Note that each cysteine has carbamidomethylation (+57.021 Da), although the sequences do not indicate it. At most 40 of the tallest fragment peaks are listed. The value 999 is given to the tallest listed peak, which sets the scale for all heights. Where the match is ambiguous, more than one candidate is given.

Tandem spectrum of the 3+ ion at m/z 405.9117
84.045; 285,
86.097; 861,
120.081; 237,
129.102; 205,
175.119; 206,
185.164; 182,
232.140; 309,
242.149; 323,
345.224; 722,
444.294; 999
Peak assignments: 175.12 [y1 +R], 232.14 [y2 +G], 345.22 [y3 +I], 444.29 [y4 +V], 242.15 [b2 +IQ], 84.05 [immonium Q-NH3], 86.10 [immonium L/I], 120.08 [immonium F]
Plausible peptides:
* IQVFQGVVIGR, probability 99%
Mods: none
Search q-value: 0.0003
Residues the ladder does not order: I1-Q2, V3-V7

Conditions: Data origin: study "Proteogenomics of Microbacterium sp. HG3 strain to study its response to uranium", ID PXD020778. The origin of the sample is Microbacterium sp. Experimental condition: strain: HG3. Protease used: trypsin. Recorded on Q Exactive HF.